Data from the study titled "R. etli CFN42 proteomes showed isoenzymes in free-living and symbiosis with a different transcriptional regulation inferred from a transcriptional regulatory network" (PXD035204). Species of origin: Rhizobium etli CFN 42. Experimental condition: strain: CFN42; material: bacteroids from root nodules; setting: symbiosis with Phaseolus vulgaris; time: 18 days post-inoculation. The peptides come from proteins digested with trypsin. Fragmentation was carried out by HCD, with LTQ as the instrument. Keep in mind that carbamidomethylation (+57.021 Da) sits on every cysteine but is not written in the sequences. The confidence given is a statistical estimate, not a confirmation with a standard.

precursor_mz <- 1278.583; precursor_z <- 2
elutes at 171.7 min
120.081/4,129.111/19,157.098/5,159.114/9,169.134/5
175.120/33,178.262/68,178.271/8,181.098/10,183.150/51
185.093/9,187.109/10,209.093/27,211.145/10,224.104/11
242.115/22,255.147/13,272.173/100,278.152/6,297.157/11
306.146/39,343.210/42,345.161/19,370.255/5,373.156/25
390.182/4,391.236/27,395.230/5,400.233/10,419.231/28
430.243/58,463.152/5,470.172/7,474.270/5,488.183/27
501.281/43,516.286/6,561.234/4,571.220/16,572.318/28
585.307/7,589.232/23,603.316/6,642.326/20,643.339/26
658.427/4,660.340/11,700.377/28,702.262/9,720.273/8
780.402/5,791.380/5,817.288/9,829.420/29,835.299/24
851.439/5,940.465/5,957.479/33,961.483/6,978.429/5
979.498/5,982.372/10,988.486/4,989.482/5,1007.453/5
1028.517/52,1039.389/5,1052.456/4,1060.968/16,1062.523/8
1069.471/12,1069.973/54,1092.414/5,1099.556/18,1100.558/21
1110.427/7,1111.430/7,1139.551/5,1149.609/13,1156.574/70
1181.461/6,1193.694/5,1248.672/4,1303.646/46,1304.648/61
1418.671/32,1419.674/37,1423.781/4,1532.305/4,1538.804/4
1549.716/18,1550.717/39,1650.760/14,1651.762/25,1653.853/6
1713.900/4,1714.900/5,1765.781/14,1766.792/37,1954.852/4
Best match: (pyro)-QPPLPSGMDTMDFGAAQEQAASAPR
Reliability: very high, 99%
Not ruled out: none close
Modifications: cyclisation to pyroglutamate on the N-terminus | Elemental formula: C108H166N30O38S2 | Calculated monoisotopic mass: 2555.1421 Da | Intensity explained: 69% | Bonds covered: 23 of 24 | From protein: Monophenol monooxygenase protein (RHE_PD00076, Q8KIL0) | Position in protein: 476-500 | Species: Rhizobium etli | Stretches of unproven order: Q1-P2
Fragment ions: imm F = 120.081 | int(PS-CO) = 157.098 | y1 = 175.120 | a2 = 181.098 | int(PL-CO) = 183.150 | int(PS) = 185.093 | b2 = 209.093 | int(PL) = 211.145 | int(PSG-H2O) = 224.104 | int(PSG) = 242.115 | y2-NH3 = 255.147 | y2 = 272.173 | a3 = 278.152 | b3 = 306.146 | y3 = 343.210 | int(PSGM) = 373.156 | a4 = 391.236 | int(PLPS) = 395.230 | b4 = 419.231 | y4 = 430.243 | int(DTMD) = 463.152 | int(PSGMD) = 488.183 | y5 = 501.281 | b5 = 516.286 | y6 = 572.318 | b6-H2O = 585.307 | int(PSGMDT) = 589.232 | b6 = 603.316 | b7-H2O = 642.326 | b7 = 660.340 | y7 = 700.377 | b8 = 791.380 | y8 = 829.420 | y9 = 957.479 | b10 = 1007.453 | y10 = 1028.517 | y21-NH3(2+) = 1060.968 | y21(2+) = 1069.471 | y11 = 1099.556 | y11 M+1 = 1100.558 | y12-NH3 = 1139.551 | y12 = 1156.574 | y13 = 1303.646 | y13 M+1 = 1304.648 | y14 = 1418.671 | y14 M+1 = 1419.674 | y15 = 1549.716 | y16 = 1650.760 | y16 M+1 = 1651.762 | y17 = 1765.781